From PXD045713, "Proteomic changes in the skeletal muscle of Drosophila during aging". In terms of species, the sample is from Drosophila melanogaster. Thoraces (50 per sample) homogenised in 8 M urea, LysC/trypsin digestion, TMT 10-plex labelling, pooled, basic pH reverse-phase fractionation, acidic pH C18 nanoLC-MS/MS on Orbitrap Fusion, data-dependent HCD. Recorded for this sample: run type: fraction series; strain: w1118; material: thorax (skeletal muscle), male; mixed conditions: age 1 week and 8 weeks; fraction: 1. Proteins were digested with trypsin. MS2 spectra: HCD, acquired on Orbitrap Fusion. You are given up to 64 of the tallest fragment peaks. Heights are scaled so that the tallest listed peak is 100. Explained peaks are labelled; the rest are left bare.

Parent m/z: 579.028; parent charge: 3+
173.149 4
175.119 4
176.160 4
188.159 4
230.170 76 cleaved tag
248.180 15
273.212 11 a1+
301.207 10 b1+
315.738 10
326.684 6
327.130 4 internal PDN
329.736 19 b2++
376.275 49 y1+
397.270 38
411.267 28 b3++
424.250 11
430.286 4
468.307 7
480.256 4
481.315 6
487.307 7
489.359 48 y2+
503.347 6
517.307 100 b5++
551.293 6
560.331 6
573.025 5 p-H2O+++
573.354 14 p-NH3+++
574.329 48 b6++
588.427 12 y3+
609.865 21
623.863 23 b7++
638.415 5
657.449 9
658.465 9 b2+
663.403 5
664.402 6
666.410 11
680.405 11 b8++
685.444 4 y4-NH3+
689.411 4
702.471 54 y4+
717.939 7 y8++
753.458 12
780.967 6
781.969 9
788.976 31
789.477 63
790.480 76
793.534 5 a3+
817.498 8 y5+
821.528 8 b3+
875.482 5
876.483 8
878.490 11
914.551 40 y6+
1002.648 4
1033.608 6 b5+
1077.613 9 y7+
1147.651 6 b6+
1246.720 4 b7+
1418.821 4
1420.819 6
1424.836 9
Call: [+229.1629]-AK[+229.1629]YPDNVLK[+229.1629] (confidence 0.99)
Modifications: a TMT 6/10/11-plex tag on the N-terminus, a TMT 6/10/11-plex tag on K2 and a TMT 6/10/11-plex tag on K9 | Formula: C72[13C]12H138N15[15N]3O20 | Calculated mass: 1734.0648 Da | Observed mass: 1734.062 Da | Residues the ladder does not order: none